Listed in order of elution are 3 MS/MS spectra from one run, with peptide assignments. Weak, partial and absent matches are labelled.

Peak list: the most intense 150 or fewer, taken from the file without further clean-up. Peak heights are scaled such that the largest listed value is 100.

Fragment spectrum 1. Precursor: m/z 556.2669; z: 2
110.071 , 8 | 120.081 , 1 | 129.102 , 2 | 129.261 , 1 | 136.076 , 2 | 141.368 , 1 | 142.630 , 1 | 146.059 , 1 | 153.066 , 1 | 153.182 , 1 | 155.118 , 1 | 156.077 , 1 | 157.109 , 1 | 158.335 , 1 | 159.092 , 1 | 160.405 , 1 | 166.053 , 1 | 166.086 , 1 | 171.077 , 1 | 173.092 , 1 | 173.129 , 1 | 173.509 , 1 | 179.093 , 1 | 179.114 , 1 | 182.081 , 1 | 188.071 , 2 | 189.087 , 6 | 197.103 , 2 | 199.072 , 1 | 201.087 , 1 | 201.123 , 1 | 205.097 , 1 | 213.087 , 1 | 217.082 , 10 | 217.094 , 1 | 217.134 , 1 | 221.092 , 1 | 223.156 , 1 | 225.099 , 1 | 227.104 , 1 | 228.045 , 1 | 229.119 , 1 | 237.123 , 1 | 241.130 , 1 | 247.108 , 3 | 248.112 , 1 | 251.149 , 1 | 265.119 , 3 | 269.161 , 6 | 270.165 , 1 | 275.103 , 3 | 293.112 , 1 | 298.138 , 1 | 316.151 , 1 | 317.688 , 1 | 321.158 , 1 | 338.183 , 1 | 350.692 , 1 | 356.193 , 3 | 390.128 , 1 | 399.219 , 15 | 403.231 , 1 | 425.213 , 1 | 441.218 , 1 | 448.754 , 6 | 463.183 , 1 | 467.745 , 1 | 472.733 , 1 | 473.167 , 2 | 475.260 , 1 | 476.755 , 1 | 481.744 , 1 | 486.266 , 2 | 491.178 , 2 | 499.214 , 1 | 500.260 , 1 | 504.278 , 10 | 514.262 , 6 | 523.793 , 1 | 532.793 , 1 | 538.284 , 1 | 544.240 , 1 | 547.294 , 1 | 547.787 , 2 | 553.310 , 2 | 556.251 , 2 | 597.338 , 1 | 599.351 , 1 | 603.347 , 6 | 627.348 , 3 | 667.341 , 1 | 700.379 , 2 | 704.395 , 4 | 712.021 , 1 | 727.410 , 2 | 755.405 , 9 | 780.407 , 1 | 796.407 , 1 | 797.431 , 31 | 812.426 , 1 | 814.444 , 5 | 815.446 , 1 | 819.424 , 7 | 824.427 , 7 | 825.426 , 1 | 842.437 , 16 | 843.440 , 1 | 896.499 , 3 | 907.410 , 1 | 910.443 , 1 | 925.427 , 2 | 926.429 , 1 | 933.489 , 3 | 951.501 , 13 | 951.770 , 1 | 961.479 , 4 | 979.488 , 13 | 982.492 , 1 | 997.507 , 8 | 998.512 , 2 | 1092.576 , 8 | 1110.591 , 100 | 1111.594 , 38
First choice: EYDTVTREV [very likely, 90%]
Assignments:
m/z 136.08: Imm-Y
m/z 229.12: y2-H2O
m/z 265.12: a2
m/z 275.10: b2-H2O
m/z 293.11: b2
m/z 390.13: b3-H2O
m/z 403.23: y3
m/z 486.27: y4-H2O
m/z 491.18: b4-H2O
m/z 504.28: y4
m/z 603.35: y5
m/z 704.40: y6
m/z 819.42: y7
m/z 982.49: y8
Looks chimeric with: SEVPFSKRY, 2+, precursor 556.79. Ions: y1 182.08, b2 217.08, b3 316.15, y2 338.18, y4 553.31, y5 700.38, y6 797.43, y7 896.50

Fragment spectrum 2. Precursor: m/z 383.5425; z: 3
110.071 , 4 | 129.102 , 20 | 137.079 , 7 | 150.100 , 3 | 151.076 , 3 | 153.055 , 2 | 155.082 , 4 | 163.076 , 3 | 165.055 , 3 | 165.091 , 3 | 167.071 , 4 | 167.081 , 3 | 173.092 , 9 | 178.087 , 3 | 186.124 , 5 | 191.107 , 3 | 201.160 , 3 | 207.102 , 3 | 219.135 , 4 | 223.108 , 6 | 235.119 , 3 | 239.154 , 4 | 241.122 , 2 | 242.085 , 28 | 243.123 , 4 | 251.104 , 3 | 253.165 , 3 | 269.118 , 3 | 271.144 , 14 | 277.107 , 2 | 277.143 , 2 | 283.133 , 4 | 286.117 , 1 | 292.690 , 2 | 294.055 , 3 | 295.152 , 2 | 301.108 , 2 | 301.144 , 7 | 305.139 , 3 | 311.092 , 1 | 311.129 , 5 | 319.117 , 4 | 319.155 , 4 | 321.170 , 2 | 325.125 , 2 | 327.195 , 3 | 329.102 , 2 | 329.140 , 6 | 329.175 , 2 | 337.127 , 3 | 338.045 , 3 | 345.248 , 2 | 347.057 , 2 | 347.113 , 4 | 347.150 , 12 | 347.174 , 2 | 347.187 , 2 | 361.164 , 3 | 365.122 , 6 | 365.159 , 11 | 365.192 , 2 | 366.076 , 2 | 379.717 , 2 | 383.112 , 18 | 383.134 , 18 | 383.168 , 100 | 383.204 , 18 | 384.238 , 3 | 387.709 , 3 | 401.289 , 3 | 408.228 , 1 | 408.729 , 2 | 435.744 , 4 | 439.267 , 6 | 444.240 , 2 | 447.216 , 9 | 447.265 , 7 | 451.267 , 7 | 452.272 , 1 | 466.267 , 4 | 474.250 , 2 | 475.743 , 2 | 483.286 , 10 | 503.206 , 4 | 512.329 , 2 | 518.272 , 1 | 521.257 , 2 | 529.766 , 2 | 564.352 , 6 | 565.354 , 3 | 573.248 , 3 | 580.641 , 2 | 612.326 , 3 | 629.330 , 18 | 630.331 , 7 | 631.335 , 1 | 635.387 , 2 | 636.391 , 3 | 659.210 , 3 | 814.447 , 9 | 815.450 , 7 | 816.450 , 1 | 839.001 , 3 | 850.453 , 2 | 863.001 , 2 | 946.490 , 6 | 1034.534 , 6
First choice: no reliable match

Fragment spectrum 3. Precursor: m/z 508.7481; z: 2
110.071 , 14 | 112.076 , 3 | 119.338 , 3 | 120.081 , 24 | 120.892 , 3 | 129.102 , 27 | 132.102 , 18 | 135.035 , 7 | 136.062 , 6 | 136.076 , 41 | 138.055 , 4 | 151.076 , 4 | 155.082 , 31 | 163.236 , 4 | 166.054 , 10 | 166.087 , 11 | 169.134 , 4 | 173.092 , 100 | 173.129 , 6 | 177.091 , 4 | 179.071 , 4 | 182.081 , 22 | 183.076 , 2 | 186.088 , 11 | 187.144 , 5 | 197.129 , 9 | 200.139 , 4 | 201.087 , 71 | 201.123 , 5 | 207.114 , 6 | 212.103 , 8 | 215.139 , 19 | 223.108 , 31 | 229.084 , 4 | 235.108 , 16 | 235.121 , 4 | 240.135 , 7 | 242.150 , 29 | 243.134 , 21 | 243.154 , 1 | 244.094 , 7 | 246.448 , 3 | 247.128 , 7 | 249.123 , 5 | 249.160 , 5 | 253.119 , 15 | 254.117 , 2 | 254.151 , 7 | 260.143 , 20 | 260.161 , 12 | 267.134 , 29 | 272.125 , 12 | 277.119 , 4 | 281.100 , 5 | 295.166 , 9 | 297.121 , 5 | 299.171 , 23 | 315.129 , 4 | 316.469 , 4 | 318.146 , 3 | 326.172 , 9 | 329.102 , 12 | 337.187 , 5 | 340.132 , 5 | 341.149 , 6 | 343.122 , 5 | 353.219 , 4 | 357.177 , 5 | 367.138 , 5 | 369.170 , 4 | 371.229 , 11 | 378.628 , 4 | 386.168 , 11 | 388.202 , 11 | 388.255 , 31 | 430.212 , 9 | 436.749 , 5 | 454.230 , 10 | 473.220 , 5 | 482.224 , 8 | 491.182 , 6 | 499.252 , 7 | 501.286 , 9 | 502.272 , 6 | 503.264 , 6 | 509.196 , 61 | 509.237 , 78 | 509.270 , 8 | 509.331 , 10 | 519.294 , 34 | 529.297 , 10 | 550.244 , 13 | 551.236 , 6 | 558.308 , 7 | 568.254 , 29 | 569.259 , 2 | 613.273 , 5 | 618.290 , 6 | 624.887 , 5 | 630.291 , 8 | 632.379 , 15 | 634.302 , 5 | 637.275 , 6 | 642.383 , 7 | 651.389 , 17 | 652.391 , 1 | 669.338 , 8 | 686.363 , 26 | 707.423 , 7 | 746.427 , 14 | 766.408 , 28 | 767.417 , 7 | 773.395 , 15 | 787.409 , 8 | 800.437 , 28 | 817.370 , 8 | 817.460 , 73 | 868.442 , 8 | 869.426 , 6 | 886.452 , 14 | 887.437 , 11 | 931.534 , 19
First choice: none found
Seems to contain ions of: AEANLMKQL, 2+, precursor 509.27. Ions: y1 132.10, b2 201.09, y2 260.16, b3 272.13, b4 386.17, y3 388.26, b5 499.25, y4 519.29, b6 630.29, y5 632.38, y6 746.43, y7 817.46

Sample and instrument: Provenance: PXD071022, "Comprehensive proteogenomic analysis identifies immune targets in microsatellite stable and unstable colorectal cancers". Origin (species): Homo sapiens. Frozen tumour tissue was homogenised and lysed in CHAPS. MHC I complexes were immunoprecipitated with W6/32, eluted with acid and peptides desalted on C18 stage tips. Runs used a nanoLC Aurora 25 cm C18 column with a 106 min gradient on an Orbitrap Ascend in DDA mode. Experimental condition: material: primary tumor tissue (sigmoid colon); clinical group: colon adenocarcinoma; extract: HLA class I peptides (W6/32 immunoprecipitation). Enzyme: none (no digestion step). MS/MS acquired on Orbitrap Ascend.